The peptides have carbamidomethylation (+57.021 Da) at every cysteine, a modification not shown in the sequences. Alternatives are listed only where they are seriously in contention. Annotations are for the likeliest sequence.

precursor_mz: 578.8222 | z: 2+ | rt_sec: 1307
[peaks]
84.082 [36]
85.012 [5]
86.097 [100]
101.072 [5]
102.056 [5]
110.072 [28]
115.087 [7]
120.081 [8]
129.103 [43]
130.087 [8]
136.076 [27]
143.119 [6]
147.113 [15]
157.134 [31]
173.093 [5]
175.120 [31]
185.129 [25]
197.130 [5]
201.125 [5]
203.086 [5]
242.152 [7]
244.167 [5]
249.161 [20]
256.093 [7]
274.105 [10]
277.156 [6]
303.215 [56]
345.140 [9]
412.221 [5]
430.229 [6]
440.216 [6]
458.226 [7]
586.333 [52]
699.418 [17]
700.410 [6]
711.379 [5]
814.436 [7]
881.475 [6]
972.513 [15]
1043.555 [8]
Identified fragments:
84.082 → imm(K-NH3)
86.097 → imm(L/I)
157.134 → a2+
175.120 → y1+
185.129 → b2+
242.152 → b3+
256.093 → internal-GTD-H2O
274.105 → internal-GTD
303.215 → y2+
345.140 → internal-AGTD
412.221 → internal-PADK
430.229 → a5+
440.216 → b5-H2O+
458.226 → b5+
586.333 → y5+
699.418 → y6+
972.513 → y9+
1043.555 → y10+
Peptide matches: {"IAGTDIPADKR": "99%"}
Mods: none
Formula: C49H85N15O17
Precursor error: +4.4 ppm
Matched intensity: 65%
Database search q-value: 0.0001
Protein: Small ribosomal subunit protein uS13 (rpsM, Q1Q172)

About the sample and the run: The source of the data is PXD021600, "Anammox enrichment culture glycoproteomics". The study covers Candidatus Kuenenia stuttgartensis and Candidatus Brocadia sapporoensis. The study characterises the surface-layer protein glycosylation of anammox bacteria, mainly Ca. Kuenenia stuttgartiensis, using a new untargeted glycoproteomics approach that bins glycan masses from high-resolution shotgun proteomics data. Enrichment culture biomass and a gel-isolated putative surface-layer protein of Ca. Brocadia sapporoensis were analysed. Conditions of this sample: material: enrichment culture biomass. Digested with trypsin. Mass spectrometer Q Exactive, fragmentation HCD.